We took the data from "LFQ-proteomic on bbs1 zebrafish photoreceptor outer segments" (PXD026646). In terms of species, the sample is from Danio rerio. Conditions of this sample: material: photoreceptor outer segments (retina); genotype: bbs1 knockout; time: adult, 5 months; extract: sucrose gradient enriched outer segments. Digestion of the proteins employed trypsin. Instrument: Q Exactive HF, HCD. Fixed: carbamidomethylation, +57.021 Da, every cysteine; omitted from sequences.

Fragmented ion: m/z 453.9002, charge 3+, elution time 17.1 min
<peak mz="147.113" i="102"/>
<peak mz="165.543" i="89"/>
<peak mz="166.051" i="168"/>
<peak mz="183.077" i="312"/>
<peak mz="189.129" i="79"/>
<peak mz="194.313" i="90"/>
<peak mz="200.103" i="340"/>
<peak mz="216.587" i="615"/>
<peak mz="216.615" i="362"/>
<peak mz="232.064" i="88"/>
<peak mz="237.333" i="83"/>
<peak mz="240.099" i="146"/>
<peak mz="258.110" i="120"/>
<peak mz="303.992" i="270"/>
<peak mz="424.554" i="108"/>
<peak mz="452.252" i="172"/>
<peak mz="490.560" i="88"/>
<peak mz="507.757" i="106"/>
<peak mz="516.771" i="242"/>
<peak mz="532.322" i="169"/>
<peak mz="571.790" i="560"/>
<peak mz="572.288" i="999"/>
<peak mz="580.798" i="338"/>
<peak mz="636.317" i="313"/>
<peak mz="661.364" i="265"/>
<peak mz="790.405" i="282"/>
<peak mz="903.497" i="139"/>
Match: AQQELEEQTRK, 99%
Mods: none
Molecular formula: C55H94N18O22
Theoretical neutral mass: 1358.6790 Da
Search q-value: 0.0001
Protein: Moesin a (msna, Q66I42)
Location: 361-371
Species: Danio rerio
Order not shown by the fragments: A1-Q2, Q8-R10
What each peak is: 147.113 is y(1)+; 532.322 is y(4)+; 661.364 is y(5)+; 790.405 is y(6)+; 903.497 is y(7)+; 452.252 is y(7)++; 516.771 is y(8)++; 580.798 is y(9)++; 200.103 is b(2)+; 571.790 is y(9)-H2O++; 572.288 is y(9)-NH3++; 636.317 is y(10)-NH3++; 183.077 is b(2)-NH3+; 240.099 is internal QE-H2O; 258.110 is internal QE